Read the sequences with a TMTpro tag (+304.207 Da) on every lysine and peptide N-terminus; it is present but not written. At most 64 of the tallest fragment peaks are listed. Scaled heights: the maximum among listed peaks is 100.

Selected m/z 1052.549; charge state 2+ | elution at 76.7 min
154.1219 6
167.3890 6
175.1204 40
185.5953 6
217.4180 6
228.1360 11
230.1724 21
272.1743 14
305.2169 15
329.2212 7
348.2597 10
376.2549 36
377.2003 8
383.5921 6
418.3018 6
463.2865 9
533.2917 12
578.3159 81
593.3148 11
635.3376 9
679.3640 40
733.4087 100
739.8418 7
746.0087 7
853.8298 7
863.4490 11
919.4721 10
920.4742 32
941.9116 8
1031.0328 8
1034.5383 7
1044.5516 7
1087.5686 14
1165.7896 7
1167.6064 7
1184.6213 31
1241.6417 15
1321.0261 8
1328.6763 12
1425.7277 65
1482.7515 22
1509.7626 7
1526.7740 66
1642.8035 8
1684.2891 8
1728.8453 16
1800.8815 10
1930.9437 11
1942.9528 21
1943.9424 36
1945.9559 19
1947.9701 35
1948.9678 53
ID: ASDTPSGPPAADTVGVAMR - firm
Molecular formula: C82[13C]7H147N23[15N]2O31S
Share of listed intensity explained: 62%
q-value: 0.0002
Source protein: RNA polymerase II-associated protein 1 (Rpap1, Q80TE0)
Residues whose order the peaks leave open: P9-A10, A11-D12, T13-V14, G15-V16, A17-M18
Assignments:
733.4087,y7
578.3159,b3
1526.7740,y16
1425.7277,y15
679.3640,b4
175.1204,y1
376.2549,b1
920.4742,b7
1184.6213,y12
1728.8453,y18
305.2169,intact tag
1241.6417,y13
1087.5686,y11
533.2917,y5
1328.6763,y14
863.4490,b6
228.1360,int(GVA)
348.2597,a1
919.4721,y9
463.2865,b2
377.2003,y3
1167.6064,b10-H2O
1509.7626,y16-NH3

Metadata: Sample from Mus musculus. The sample: run type: fraction series; material: neocortex; fraction: basic pH fraction 42. Cleaved with trypsin. Run on Orbitrap Exploris 480, fragmented with HCD.